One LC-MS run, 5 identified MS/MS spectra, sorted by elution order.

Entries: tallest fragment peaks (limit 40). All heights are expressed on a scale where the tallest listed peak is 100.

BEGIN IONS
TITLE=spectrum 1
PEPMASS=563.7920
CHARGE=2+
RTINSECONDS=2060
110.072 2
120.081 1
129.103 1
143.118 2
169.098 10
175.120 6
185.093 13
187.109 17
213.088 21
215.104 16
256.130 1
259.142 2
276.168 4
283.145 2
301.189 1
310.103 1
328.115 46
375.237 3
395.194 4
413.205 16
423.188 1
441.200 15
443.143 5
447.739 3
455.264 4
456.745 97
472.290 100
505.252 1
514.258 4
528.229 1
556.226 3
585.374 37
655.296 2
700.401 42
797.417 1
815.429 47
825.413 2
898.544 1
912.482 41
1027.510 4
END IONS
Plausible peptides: {"VDPDDLPVTR": "99%"}
PTMs: none
Theoretical neutral mass: 1125.5666 Da
Error: +2.5 ppm
Protein match: KICSTOR complex protein ITFG2 (ITFG2, Q969R8)
Labelled peaks: 175.12 y1 | 276.17 y2 | 375.24 y3 | 472.29 y4 | 585.37 y5 | 700.40 y6 | 815.43 y7 | 912.48 y8 | 456.75 y8^2+ | 1027.51 y9 | 514.26 y9^2+ | 215.10 b2 | 655.30 b6 | 259.14 y2-NH3 | 455.26 y4-NH3 | 797.42 y7-H2O | 447.74 y8-H2O^2+ | 505.25 y9-H2O^2+ | 187.11 a2 | 185.09 internal DP-CO | 213.09 internal DP | 328.12 internal DPD | 441.20 internal PDDL | 443.14 internal DPDD

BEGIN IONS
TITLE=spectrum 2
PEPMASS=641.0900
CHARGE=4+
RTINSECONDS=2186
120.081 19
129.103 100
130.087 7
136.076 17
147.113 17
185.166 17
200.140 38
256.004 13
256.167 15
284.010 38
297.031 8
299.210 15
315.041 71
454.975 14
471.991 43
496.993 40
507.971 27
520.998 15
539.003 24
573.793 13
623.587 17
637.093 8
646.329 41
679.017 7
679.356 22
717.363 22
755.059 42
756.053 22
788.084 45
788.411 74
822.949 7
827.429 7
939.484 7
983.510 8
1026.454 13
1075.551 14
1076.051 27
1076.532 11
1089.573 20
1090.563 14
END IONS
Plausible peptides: {"AKVLDASGHHETLIGEEQRPVFK": "90%"}
PTMs: none
Theoretical neutral mass: 2560.3398 Da
Error: -3.5 ppm
Protein match: KICSTOR complex protein ITFG2 (ITFG2, Q969R8)
Labelled peaks: 147.11 y1 | 1089.57 y9 | 679.02 y18^3+ | 1075.55 y19^2+ | 717.36 y19^3+ | 755.06 y20^3+ | 788.08 y21^3+ | 200.14 b2 | 299.21 b3 | 129.10 y1-H2O | 130.09 y1-NH3 | 1076.05 b20-H2O^2+ | 120.08 F immonium

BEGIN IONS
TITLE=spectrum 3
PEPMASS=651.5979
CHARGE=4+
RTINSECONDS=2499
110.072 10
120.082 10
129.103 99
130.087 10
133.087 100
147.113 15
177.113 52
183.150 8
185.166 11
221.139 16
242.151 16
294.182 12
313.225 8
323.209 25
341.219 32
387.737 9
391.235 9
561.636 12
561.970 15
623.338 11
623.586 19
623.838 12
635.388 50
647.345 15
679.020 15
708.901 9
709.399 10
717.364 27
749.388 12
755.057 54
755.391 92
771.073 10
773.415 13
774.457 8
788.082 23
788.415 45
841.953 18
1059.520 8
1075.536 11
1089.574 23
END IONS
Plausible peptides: {"(+42.01)-AKVLDASGHHETLIGEEQRPVFK": "99%"}
PTMs: acetylation on the N-terminus
Theoretical neutral mass: 2602.3503 Da
Error: +4.7 ppm
Protein match: KICSTOR complex protein ITFG2 (ITFG2, Q969R8)
Labelled peaks: 147.11 y1 | 294.18 y2 | 387.74 y6^2+ | 1089.57 y9 | 708.90 y12^2+ | 773.42 y13^2+ | 841.95 y14^2+ | 561.64 y14^3+ | 679.02 y18^3+ | 1075.54 y19^2+ | 717.36 y19^3+ | 755.06 y20^3+ | 788.08 y21^3+ | 242.15 b2 | 341.22 b3 | 129.10 y1-H2O | 130.09 y1-NH3 | 323.21 b3-H2O | 623.34 b6-NH3 | 749.39 b14-NH3^2+ | 313.23 a3 | 647.35 precursor-NH3^4+ | 110.07 H immonium | 120.08 F immonium | 561.97 y14^3+ iso1 | 709.40 y12^2+ iso1 | 755.39 y20^3+ iso1 | 788.42 y21^3+ iso1

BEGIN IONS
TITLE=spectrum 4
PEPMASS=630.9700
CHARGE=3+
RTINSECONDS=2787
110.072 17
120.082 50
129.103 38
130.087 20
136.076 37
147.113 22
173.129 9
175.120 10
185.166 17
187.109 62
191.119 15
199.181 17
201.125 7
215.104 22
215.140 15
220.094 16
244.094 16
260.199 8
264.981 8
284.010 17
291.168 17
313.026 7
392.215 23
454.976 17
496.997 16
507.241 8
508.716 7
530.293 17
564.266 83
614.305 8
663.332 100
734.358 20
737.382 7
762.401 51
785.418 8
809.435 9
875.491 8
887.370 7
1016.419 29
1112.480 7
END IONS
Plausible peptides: {"DVDNDTLNELVVGDTSGK": "99%"}
PTMs: none
Theoretical neutral mass: 1889.8854 Da
Error: +1.4 ppm
Protein match: KICSTOR complex protein ITFG2 (ITFG2, Q969R8)
Labelled peaks: 147.11 y1 | 291.17 y3 | 392.22 y4 | 507.24 y5 | 564.27 y6 | 663.33 y7 | 762.40 y8 | 875.49 y9 | 215.10 b2 | 887.37 b8 | 1016.42 b9 | 129.10 y1-H2O | 130.09 y1-NH3 | 1112.48 b10-NH3 | 187.11 a2 | 215.14 internal TL | 244.09 internal NE

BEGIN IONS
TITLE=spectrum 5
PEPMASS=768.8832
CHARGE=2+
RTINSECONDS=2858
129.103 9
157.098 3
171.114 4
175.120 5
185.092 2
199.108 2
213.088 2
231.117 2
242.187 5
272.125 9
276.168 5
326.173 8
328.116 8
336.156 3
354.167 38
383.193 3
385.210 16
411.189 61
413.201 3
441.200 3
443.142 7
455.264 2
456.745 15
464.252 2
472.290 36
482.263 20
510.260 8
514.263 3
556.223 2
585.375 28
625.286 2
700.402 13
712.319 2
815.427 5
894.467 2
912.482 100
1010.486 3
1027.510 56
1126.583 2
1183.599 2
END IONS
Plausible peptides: {"(-17.03)-QELGVDPDDLPVTR": "99%"}
PTMs: cyclisation to pyroglutamate on the N-terminus
Theoretical neutral mass: 1535.7468 Da
Error: +3.3 ppm
Protein match: KICSTOR complex protein ITFG2 (ITFG2, Q969R8)
Labelled peaks: 175.12 y1 | 276.17 y2 | 472.29 y4 | 585.38 y5 | 700.40 y6 | 815.43 y7 | 912.48 y8 | 456.75 y8^2+ | 1027.51 y9 | 514.26 y9^2+ | 1126.58 y10 | 1183.60 y11 | 354.17 b3 | 411.19 b4 | 510.26 b5 | 625.29 b6 | 455.26 y4-NH3 | 894.47 y8-H2O | 1010.49 y9-NH3 | 336.16 b3-H2O | 213.09 a2 | 326.17 a3 | 383.19 a4 | 482.26 a5 | 129.10 internal GV-CO | 157.10 internal GV | 171.11 internal LG | 272.13 internal GVD | 328.12 internal DPD | 385.21 internal LGVD | 441.20 internal PDDL | 443.14 internal DPDD

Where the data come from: Taxon: Homo sapiens. Fragmentation: HCD.